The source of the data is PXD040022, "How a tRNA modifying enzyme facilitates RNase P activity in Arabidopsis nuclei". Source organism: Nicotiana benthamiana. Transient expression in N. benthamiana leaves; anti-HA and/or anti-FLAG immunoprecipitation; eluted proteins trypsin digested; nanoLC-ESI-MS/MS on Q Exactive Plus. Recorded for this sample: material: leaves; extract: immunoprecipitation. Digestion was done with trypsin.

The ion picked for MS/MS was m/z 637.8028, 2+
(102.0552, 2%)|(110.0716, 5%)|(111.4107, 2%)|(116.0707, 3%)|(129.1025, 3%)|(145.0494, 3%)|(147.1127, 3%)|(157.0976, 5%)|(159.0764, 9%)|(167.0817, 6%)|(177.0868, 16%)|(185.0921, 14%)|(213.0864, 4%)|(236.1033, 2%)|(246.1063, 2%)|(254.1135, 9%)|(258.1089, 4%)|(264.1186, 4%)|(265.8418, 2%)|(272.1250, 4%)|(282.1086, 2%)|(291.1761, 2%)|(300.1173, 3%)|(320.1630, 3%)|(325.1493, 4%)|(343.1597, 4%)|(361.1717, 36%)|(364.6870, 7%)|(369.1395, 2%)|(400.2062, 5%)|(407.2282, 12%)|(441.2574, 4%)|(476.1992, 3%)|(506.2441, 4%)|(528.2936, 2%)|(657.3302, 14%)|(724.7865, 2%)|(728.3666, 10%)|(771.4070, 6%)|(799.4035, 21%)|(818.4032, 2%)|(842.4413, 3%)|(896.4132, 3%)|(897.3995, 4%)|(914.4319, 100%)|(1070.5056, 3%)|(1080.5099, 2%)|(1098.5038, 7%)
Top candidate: RAAAASEAADPSSA, high, 99%
Molecular formula: C50H83N17O22
Calculated monoisotopic mass: 1273.5899 Da
Precursor mass error: +0.9 ppm
Explained intensity: 84%
Bond coverage: 8 of 13
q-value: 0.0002
Fragment ions: imm E at 102.06; internal-PS-28 at 157.10; y2-18 at 159.08; internal-PS-18 at 167.08; y2 at 177.09; internal-PS at 185.09; internal-DP at 213.09; y3-18 at 246.11; internal-EAA-18 at 254.11; internal-AAD at 258.11; y3 at 264.12; internal-EAA at 272.13; internal-DPS-18 at 282.11; internal-DPS at 300.12; b7-18^2 at 320.16; y4-18 at 343.16; y4 at 361.17; b8^2 at 364.69; b9^2 at 400.21; b5 at 441.26; y5 at 476.20; b11^2 at 506.24; b6 at 528.29; b7 at 657.33; b8 at 728.37; a9 at 771.41; b9 at 799.40; b10-18 at 896.41; b10-17 at 897.40; b10 at 914.43; b12-18 at 1080.51